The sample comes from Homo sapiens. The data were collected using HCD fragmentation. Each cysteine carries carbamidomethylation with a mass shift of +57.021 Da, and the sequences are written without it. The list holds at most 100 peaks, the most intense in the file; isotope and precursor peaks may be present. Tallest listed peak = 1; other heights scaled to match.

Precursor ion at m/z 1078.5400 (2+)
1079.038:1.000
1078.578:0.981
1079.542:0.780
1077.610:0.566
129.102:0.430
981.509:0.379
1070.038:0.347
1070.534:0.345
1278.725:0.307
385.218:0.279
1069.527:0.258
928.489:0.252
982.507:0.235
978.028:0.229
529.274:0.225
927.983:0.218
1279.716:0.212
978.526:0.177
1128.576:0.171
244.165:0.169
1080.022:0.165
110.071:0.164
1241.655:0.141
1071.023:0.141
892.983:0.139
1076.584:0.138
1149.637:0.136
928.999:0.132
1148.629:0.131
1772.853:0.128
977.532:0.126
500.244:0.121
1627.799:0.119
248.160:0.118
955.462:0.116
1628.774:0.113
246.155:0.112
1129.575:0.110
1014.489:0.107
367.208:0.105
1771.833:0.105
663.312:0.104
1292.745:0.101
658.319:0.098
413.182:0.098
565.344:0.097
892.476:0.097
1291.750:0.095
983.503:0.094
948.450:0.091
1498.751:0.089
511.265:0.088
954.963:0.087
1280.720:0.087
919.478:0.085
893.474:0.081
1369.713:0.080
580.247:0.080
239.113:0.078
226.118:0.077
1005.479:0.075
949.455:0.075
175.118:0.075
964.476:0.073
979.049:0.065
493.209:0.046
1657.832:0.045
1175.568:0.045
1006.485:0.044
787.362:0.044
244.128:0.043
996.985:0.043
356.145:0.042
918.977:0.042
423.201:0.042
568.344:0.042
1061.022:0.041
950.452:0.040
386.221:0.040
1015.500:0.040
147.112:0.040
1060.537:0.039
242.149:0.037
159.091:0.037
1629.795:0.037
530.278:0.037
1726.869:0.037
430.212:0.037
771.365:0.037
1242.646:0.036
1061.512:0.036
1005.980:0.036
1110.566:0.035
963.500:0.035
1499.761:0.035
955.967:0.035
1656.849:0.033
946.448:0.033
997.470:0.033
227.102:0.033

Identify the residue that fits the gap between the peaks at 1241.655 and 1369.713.
The distance between the peaks is 128.058, which fits the residue mass of glutamine (Q), 128.059.

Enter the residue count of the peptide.
17 residues long.

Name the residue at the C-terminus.
It is lysine (K).

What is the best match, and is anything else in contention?
WDKVEEQLFPLRDDHTK, probability 99%

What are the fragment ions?
129.102 -> y1-H2O; 981.509 -> y8; 1070.038 -> precursor-H2O 2+ isotope; 1070.534 -> precursor-H2O 2+ 2nd isotope; 385.218 -> y3; 1069.527 -> precursor-H2O 2+; 928.489 -> y15 2+ isotope; 982.507 -> y8 isotope; 529.274 -> b4; 927.983 -> y15 2+; 1128.576 -> y9; 110.071 -> immonium H; 1241.655 -> y10; 928.999 -> y15 2+ 2nd isotope; 500.244 -> y4; 1627.799 -> y13; 248.160 -> y2; 955.462 -> b15 2+ isotope; 1129.575 -> y9 isotope; 367.208 -> y3-H2O; 1771.833 -> b14; 658.319 -> b5; 413.182 -> b3-NH3; 983.503 -> y8 2nd isotope; 1498.751 -> y12; 511.265 -> b4-H2O; 954.963 -> b15 2+; 919.478 -> y15-NH3 2+; 1369.713 -> y11; 239.113 -> int. HT; 1005.479 -> b16 2+; 964.476 -> y8-NH3; 1175.568 -> b9; 1006.485 -> b16 2+ 2nd isotope; 787.362 -> b6; 244.128 -> int. DK; 996.985 -> b16-NH3 2+; 918.977 -> y15-H2O 2+; 386.221 -> y3 isotope; 147.112 -> y1; 242.149 -> int. QL; 159.091 -> immonium W; 530.278 -> b4 isotope; 1726.869 -> y14; 430.212 -> b3; 771.365 -> y6; 1005.980 -> b16 2+ isotope; 1110.566 -> y9-H2O; 963.500 -> y8-H2O; 1499.761 -> y12 isotope; 955.967 -> b15 2+ 2nd isotope; 1656.849 -> b13; 946.448 -> b15-NH3 2+

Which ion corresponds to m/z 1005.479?
That's b16 2+ at m/z 1005.479, in other words the first 16 residues (WDKVEEQLFPLRDDHT), charge 2+.

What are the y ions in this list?
y1, y2, y3, y4, y6, y8, y9, y10, y11, y12, y13, y14 and y15.